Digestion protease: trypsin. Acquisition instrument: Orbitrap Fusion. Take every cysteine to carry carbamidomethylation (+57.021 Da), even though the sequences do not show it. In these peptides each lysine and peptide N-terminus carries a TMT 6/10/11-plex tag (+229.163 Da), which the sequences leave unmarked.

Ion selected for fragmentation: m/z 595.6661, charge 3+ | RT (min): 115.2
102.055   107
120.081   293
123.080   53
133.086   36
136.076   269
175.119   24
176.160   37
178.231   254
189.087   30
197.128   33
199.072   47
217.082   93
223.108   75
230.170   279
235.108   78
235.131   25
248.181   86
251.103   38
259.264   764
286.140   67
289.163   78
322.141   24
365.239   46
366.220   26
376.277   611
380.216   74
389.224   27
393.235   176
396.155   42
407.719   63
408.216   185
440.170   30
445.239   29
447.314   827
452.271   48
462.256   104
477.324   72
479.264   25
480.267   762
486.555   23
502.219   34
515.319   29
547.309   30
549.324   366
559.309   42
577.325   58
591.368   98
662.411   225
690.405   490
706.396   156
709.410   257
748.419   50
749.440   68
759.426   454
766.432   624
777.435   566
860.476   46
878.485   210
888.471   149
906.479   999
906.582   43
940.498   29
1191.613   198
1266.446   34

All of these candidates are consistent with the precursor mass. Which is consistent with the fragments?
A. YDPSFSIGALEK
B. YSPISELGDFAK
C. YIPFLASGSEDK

Choice B (YSPISELGDFAK). b and y ions that find a matching peak: 2 for A, 11 for B and 2 for C.

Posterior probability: 99%
Interpreted peaks: 102.055: imm(E), 120.081: imm(F), 136.076: imm(Y), 189.087: internal SE-CO, 199.072: internal SE-H2O, 217.082: internal SE, 230.170: tag ion, 286.140: internal LGD, 365.239: a1, 376.277: y1, 393.235: b1, 447.314: y2, 452.271: a2, 462.256: b2-H2O, 480.267: b2, 549.324: a3, 559.309: b3-H2O, 577.325: b3, 662.411: a4, 690.405: b4, 709.410: y4, 748.419: y5-H2O, 749.440: a5, 759.426: b5-H2O, 766.432: y5, 777.435: b5, 878.485: a6, 888.471: b6-H2O, 906.479: b6, 1191.613: b9